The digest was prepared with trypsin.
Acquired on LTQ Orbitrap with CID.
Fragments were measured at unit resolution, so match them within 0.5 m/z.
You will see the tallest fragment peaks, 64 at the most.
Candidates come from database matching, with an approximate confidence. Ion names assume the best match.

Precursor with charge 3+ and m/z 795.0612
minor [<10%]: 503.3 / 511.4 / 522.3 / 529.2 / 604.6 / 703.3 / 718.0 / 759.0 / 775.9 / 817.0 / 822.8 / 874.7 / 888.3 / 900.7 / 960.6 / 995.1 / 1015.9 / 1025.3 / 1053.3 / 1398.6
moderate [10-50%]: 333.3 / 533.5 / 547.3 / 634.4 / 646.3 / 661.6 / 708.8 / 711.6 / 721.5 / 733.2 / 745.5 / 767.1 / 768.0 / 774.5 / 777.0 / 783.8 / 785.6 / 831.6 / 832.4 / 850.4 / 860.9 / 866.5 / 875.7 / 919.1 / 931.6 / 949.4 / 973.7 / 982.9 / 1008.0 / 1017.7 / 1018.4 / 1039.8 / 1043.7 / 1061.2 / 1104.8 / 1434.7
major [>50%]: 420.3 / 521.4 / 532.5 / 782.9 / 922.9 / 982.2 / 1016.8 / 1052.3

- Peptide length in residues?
  24 amino acid residues.

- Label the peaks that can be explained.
  y3 +ASR: 333.3
y4 +S: 420.3
y5 +T: 521.4
y6 +L: 634.4
y7 +S: 721.5
y8 +E: 850.4
y9 +V: 949.4
y18++: 919.1
y21++ +AGL: 1039.8
b6: 547.3
b7 +V: 646.3
b11: 1018.4
b14++ +TDS: 661.6
b15 +L: 1434.7
b15++: 718.0
b16++ +V: 767.1
b18++ +ES: 875.7
b20++ +LT: 982.2
y5-H2O: 503.3
b15-H2O++: 708.8
b18-H2O++: 866.5
b19-H2O++: 922.9
b20-H2O++: 973.7
y5 isotope: 522.3

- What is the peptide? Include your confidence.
  TGM[+15.9949]AGLVSGLDTDSLVESLTSASR [99%]

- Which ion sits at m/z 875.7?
  That's b18++ at m/z 875.7, in other words the first 18 residues (TGMAGLVSGLDTDSLVES), charge 2+.